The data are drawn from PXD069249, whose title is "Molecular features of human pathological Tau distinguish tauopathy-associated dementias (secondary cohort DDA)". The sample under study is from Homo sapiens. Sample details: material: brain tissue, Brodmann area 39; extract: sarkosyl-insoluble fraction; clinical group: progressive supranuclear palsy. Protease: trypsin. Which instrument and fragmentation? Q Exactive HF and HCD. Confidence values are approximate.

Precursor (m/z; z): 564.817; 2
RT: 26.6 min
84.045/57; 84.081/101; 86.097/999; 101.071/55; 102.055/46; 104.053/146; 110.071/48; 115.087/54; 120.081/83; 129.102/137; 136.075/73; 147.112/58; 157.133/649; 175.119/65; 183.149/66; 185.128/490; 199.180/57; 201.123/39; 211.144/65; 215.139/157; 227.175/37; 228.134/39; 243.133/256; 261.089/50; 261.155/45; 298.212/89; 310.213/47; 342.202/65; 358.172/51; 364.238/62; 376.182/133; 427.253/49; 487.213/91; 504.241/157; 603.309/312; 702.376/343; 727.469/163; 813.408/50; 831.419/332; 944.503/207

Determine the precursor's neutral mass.
Using (m/z − 1.00728) × 2, the mass is 1127.619 Da.

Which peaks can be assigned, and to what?
147.11 -> y(1) +K, 261.16 -> y(3) +GG, 376.18 -> y(4) +S[Formyl], 504.24 -> y(5) +Q, 603.31 -> y(6) +V, 702.38 -> y(7) +V, 831.42 -> y(8) +E, 944.50 -> y(9) +L, 185.13 -> b(2) +AL, 298.21 -> b(3) +L, 427.25 -> b(4) +E, 129.10 -> y(1)-H2O, 358.17 -> y(4)-H2O, 487.21 -> y(5)-NH3, 813.41 -> y(8)-H2O, 157.13 -> a(2), 199.18 -> int(LL-CO), 215.14 -> int(LE-CO), 227.18 -> int(LL), 228.13 -> int(VQ), 243.13 -> int(LE), 342.20 -> int(LEV), 84.05 -> Imm-E-H2O, 84.08 -> Imm-K-NH3, 86.10 -> Imm-L/I, 101.07 -> Imm-Q, 102.06 -> Imm-E

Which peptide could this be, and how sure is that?
ALLEVVQS[Formyl]GGK [fairly confident]

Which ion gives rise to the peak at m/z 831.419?
That peak, m/z 831.419, is y(8): the last 8 residues (EVVQSGGK), charge 1+.

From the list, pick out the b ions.
b2, b3 and b4.

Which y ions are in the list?
y1, y3, y4, y5, y6, y7, y8 and y9.

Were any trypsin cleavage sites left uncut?
Zero missed sites.